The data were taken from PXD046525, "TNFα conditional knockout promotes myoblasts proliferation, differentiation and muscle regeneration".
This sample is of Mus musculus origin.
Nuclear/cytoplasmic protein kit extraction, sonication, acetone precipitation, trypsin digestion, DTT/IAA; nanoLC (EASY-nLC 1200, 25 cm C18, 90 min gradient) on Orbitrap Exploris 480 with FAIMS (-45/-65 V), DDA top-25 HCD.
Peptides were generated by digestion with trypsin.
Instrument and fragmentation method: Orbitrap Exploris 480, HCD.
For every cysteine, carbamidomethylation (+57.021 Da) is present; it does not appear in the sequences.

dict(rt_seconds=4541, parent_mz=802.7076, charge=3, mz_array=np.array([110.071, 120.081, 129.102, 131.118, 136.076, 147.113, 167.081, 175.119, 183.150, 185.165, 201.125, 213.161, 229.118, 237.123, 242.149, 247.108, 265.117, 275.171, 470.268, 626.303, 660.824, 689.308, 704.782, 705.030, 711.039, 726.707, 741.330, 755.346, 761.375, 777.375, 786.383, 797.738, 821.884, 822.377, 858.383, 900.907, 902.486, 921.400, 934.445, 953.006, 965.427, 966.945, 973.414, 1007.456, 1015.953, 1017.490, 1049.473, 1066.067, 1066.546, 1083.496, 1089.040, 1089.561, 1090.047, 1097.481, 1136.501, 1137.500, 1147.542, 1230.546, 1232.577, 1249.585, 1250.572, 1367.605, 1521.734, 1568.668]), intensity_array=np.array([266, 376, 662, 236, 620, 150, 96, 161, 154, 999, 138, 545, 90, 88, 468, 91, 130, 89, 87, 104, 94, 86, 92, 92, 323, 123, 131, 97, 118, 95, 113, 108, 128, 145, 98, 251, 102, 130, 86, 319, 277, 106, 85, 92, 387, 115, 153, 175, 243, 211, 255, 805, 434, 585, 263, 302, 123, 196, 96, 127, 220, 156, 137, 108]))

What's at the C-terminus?
K (lysine).

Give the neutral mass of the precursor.
It is 2405.101 Da, since (m/z − 1.00728) × 3 gives that value.

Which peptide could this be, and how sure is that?
IVYTESAAGFHFDNLDFNSMK
How sure: secure, 99%

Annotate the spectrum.
a2 = 185.165 | y1-H2O = 129.102 | immonium Y = 136.076 | y19++ = 1097.481 | b2 = 213.161 | y18++ = 1015.953 | immonium F = 120.081 | y17++ = 965.427 | immonium H = 110.071 | y16++ = 900.907 | y9 = 1083.496 | y10 = 1230.546 | y11 = 1367.605 | y1 = 147.113 | y6 = 741.330 | y14++ = 821.884 | y5 = 626.303

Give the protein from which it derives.
Protein mono-ADP-ribosyltransferase PARP12 (Parp12, Q8BZ20), residues 340 to 360.